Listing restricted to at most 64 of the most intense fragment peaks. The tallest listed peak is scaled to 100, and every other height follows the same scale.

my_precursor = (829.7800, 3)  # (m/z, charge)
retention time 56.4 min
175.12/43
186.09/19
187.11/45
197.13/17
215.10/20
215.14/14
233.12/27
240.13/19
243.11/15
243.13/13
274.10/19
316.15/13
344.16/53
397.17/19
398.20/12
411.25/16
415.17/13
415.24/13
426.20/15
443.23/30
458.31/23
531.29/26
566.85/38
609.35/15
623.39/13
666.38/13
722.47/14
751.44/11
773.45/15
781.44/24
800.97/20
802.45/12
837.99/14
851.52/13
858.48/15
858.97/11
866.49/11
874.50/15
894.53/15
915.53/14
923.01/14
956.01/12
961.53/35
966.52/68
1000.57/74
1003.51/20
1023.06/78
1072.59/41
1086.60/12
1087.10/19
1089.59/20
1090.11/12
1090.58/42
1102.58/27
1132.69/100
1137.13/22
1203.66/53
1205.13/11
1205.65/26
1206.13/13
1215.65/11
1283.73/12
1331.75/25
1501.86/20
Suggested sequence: DVTGDPDLLNLTRPDIILDVHR, 0.90
PTMs: none
Precursor error: +2.1 ppm
Intensity explained: 21%
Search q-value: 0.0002
Source protein: Methionine synthase (metH, Q0RU92)
Location: 33-54
Species: Frankia alni
Precursor neutral mass: 2486.318 Da
Stretches of unproven order: D1-V2, G4-D5, P6-D7, N10-D19, V20-H21
Marked peaks: y1 = 175.12, a2 = 187.11, b2 = 215.10, b3 = 316.15, y3 = 411.25, y13²⁺ = 781.44, y14²⁺ = 837.99, y15²⁺ = 894.53, y17²⁺ = 1000.57, y19²⁺ = 1086.60, y19²⁺ 13C = 1087.10, y20²⁺ = 1137.13

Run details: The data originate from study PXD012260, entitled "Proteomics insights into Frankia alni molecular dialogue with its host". This sample is of Frankia alni ACN14a origin. Experimental condition: strain: ACN14a. For digestion, trypsin was used. Instrument of acquisition: Q Exactive.